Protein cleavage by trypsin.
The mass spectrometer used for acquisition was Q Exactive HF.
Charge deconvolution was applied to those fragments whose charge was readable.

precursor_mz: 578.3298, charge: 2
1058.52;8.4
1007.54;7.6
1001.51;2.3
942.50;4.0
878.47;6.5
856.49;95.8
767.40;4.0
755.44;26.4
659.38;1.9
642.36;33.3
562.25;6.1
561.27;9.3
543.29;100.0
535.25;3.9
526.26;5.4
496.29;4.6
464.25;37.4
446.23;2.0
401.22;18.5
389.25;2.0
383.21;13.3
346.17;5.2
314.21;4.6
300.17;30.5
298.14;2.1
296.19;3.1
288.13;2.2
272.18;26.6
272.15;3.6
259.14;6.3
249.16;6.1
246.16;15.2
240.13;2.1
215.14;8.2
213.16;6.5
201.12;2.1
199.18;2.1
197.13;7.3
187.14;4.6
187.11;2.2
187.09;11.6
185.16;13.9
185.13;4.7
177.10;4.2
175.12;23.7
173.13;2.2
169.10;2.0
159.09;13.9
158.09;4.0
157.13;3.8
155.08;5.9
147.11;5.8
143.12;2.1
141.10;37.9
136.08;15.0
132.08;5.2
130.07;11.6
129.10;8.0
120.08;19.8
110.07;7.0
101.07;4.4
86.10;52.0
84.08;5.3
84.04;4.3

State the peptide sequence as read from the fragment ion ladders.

Precursor: m/z 578.3298; charge: 2+; neutral mass: 1154.645 Da.

y ions: C-terminus first, starting mass water plus a proton (19.018):
y1 175.12: +156.10 = R
y2 246.16: +71.04 = A
y4 446.23: +200.07 = tentatively A + E, order unknown
y5 543.29: +97.06 = P
y6 642.36: +99.07 = V
y7 755.44: +113.08 = L/I
y8 856.49: +101.05 = T
From the end of the y ladder to the whole peptide (MH+): 299.16 = tentatively L/I + W, order unknown

In the b series, reading runs from the N-terminus and begins at a proton (1.007):
b2 300.17: +299.16 = tentatively L/I + W, order unknown
b3 401.22: +101.05 = T

From these steps alone: <299.16>TLVP<200.07>AR. Any L could be I.

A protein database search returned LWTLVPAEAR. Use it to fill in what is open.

299.16 Da is LW, whose residues add up to 299.163.
200.07 Da is AE, whose residues add up to 200.080.
The whole peptide comes to 1154.645 Da, against 1154.645 measured.

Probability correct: 99%
What each peak is: Imm-E-H2O at 84.04, Imm-L/I at 86.10, int. PA-CO at 141.10, y1-NH3 at 158.09, Imm-W at 159.09, int. PA at 169.10, y1 at 175.12, int. LV-CO at 185.16, int. TL-CO at 187.14, int. VP at 197.13, int. LV at 213.16, int. TL at 215.14, y2 at 246.16, y5 2+ at 272.15, a2 at 272.18, int. WT at 288.13, int. PAE at 298.14, b2 at 300.17, int. TLV at 314.21, b3-H2O at 383.21, b3 at 401.22, y4 at 446.23, b4-H2O at 496.29, y5-NH3 at 526.26, y5 at 543.29, y6 at 642.36, y7 at 755.44, y8 at 856.49